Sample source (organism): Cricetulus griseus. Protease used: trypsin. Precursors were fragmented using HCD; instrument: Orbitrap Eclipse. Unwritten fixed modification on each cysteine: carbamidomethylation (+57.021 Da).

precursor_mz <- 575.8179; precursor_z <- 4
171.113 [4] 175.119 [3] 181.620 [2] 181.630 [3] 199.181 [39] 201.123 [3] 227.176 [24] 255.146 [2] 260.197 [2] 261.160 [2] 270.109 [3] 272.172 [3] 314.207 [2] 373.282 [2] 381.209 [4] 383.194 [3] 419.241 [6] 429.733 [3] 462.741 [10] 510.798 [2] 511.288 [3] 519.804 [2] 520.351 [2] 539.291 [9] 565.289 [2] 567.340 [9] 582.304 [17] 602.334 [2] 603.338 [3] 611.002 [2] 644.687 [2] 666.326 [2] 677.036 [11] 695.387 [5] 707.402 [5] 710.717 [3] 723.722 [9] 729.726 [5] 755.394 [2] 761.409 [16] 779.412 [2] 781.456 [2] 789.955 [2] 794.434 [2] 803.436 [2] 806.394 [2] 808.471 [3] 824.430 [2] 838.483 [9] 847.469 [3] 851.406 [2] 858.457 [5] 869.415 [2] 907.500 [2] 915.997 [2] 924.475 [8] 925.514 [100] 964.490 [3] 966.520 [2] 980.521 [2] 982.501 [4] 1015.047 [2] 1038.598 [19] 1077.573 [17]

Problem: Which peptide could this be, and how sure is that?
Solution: IGTPTHDFILKPGDLLYFPR 0.99

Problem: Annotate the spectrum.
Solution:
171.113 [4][b2] 175.119 [3][y1] 181.620 [2][unknown] 181.630 [3][unknown] 199.181 [39][unknown] 201.123 [3][unknown] 227.176 [24][unknown] 255.146 [2][y2-NH3] 260.197 [2][unknown] 261.160 [2][unknown] 270.109 [3][internal PGD] 272.172 [3][y2] 314.207 [2][unknown] 373.282 [2][unknown] 381.209 [4][unknown] 383.194 [3][internal PGDL] 419.241 [6][y3] 429.733 [3][unknown] 462.741 [10][unknown] 510.798 [2][unknown] 511.288 [3][unknown] 519.804 [2][unknown] 520.351 [2][unknown] 539.291 [9][y9(2+)] 565.289 [2][unknown] 567.340 [9][unknown] 582.304 [17][y4] 602.334 [2][unknown] 603.338 [3][y10(2+)] 611.002 [2][y15(3+)] 644.687 [2][y16(3+)] 666.326 [2][unknown] 677.036 [11][b18(3+)] 695.387 [5][y5] 707.402 [5][unknown] 710.717 [3][y18(3+)] 723.722 [9][unknown] 729.726 [5][y19(3+)] 755.394 [2][unknown] 761.409 [16][unknown] 779.412 [2][unknown] 781.456 [2][unknown] 789.955 [2][y13(2+)] 794.434 [2][b15-H2O(2+)] 803.436 [2][b15(2+)] 806.394 [2][unknown] 808.471 [3][y6] 824.430 [2][unknown] 838.483 [9][unknown] 847.469 [3][y14(2+)] 851.406 [2][b8-H2O] 858.457 [5][unknown] 869.415 [2][b8] 907.500 [2][unknown] 915.997 [2][y15(2+)] 924.475 [8][unknown] 925.514 [100][unknown] 964.490 [3][b9-H2O] 966.520 [2][y16(2+)] 980.521 [2][y8] 982.501 [4][b9] 1015.047 [2][b18(2+)] 1038.598 [19][unknown] 1077.573 [17][y9]

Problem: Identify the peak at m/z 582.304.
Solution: You are looking at y4 at m/z 582.304, which corresponds to the last 4 residues (YFPR), charge 1+.

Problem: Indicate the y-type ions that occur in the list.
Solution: y1, y2, y3, y4, y5, y6, y8, y9, y10, y13, y14, y15, y16, y18 and y19.